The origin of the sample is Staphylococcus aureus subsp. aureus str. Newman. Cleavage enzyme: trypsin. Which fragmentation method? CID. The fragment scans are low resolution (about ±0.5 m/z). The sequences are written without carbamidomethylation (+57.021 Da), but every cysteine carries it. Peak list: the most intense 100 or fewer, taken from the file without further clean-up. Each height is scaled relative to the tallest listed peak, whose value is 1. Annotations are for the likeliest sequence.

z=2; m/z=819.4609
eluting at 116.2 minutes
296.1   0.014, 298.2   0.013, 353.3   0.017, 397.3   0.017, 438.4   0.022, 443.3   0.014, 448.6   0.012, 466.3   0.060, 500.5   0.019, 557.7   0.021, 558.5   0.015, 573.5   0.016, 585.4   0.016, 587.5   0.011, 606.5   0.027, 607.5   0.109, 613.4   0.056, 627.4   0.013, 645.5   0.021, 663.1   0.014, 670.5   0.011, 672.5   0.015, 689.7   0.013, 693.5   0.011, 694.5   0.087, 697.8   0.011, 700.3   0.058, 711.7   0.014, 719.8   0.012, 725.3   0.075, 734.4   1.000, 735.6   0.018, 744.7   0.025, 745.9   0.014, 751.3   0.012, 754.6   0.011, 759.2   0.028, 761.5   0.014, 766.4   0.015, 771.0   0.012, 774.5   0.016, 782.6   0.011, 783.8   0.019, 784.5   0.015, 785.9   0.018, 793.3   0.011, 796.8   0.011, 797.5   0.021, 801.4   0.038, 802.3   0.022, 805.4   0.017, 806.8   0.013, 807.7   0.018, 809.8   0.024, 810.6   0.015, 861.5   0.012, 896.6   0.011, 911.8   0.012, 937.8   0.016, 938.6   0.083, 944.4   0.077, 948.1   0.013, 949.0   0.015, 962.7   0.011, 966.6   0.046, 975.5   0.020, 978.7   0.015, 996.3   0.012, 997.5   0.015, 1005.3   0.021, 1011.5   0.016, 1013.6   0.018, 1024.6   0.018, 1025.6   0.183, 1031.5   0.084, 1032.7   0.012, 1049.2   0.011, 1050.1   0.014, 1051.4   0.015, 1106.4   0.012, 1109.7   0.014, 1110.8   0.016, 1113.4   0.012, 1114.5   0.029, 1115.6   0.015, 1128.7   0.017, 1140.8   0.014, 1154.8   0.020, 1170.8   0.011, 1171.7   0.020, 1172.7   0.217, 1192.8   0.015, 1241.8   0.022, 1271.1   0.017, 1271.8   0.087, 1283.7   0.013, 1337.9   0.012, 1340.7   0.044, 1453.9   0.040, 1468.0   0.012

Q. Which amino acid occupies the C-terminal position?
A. Arginine (R)

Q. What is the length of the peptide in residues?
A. It contains 15 residues.

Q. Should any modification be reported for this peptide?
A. Yes. On the peptide: a heavy SILAC label on R15.

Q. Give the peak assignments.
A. 607.5 y5; 694.5 y6 +S; 938.6 y8 +DE; 1025.6 y9 +S; 1172.7 y10 +F; 1271.8 y11 +V; 734.4 y13(2+) +PV; 466.3 b5; 613.4 b6 +F; 700.3 b7 +S; 944.4 b9 +DE; 1031.5 b10 +S; 1241.8 b12 +PI; 1340.7 b13 +V; 1453.9 b14 +I; 797.5 b8-H2O; 438.4 a5

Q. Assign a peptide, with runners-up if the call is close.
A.
* GIPVVFSDESPIVIR(+10): 99%

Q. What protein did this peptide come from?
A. HesA/MoeB(Molybdopterin biosynthesis)/ThiF family protein (NWMN_1530, A0A0H3K8V9), residues 186 to 200.